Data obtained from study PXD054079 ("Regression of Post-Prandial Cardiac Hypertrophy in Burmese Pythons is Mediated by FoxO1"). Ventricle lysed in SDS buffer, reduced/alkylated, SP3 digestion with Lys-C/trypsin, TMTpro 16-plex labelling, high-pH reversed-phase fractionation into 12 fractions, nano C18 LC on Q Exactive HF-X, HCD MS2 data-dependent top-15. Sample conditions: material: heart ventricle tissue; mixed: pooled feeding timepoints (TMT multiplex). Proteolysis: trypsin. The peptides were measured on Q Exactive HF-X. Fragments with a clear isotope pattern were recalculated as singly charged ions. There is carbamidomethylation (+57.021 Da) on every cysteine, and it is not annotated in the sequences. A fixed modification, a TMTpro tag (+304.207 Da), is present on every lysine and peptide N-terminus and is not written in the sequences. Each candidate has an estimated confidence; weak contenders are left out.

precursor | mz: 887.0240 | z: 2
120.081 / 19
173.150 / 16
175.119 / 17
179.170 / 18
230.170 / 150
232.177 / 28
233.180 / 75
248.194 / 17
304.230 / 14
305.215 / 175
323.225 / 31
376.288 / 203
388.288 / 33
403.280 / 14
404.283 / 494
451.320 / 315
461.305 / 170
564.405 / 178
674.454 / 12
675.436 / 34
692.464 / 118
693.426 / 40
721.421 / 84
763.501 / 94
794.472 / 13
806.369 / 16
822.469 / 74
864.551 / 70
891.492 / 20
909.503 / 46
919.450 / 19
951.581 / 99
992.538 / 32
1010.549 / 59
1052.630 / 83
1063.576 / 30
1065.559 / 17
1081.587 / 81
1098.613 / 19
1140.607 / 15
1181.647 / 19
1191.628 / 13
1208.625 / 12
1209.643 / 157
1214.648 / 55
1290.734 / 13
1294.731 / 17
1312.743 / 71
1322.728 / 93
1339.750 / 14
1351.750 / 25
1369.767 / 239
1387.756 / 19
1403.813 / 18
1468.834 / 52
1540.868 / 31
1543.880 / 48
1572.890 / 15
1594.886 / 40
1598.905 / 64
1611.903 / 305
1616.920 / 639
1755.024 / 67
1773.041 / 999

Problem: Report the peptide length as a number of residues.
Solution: 11 amino acid residues.

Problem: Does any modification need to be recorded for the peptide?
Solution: No, none to report.

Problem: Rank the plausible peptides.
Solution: VGPYTSTAQLK
Match confidence: very strong

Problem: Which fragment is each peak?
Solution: precursor at 1773.041, b_1 at 404.283, y_1 at 451.320, y_10 at 1369.767, a_1 at 376.288, y_2 at 564.405, intact tag at 305.215, b_2 at 461.305, b_9 at 1209.643, y_3 at 692.464, y_6 at 951.581, y_4 at 763.501, b_10 at 1322.728, b_4 at 721.421, y_7 at 1052.630, b_8 at 1081.587, b_5 at 822.469, y_9 at 1312.743, y_5 at 864.551, b_7 at 1010.549, b_6 at 909.503, a_4 at 693.426, y_3-17 at 675.436, b_7-18 at 992.538, b_8-18 at 1063.576, y_10-18 at 1351.750, b_6-18 at 891.492, a_9 at 1181.647, y_9-18 at 1294.731, b_9-18 at 1191.628, a_5 at 794.472, y_3-18 at 674.454

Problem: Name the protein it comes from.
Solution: Obscurin-like (LOC103050996, A0A9F5N7B2), residues 781 to 791.

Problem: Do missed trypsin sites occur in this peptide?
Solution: No.

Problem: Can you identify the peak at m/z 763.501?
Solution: The identity of the m/z 763.501 peak is y_4: the last 4 residues (AQLK), charge 1+.

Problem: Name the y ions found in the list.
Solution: y1, y2, y3, y4, y5, y6, y7, y9 and y10.